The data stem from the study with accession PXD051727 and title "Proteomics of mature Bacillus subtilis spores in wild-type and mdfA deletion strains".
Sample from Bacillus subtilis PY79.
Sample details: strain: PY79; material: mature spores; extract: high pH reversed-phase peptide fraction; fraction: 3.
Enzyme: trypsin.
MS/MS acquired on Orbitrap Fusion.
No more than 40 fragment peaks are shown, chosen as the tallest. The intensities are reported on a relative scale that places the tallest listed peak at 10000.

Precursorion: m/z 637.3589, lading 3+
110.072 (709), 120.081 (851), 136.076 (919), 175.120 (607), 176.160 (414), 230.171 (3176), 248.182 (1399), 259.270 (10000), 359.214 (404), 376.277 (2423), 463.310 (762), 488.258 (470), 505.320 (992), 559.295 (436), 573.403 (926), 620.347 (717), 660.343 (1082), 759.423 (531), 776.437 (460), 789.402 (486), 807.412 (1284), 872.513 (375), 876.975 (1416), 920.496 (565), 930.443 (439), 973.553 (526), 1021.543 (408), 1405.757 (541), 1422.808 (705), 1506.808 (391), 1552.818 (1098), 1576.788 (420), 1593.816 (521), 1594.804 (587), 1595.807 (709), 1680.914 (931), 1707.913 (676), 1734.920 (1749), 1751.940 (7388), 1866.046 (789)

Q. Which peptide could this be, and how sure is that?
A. [+229.1629]-EEATFLTIRDEK[+229.1629]
Certainty: 99%

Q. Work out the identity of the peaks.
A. 376.277 y1 | 505.320 y2 | 620.347 y3 | 1422.808 y10 | 359.214 b1 | 488.258 b2 | 559.295 b3 | 660.343 b4 | 807.412 b5 | 920.496 b6 | 1021.543 b7 | 1405.757 b10 | 759.423 y4-NH3 | 872.513 y5-NH3 | 973.553 y6-NH3 | 789.402 b5-H2O | 120.081 imm(F) | 230.171 tag ion

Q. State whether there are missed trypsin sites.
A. It contains 1, located after R9.

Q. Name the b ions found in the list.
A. b1, b2, b3, b4, b5, b6, b7 and b10.

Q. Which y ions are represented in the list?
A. y1, y2, y3 and y10.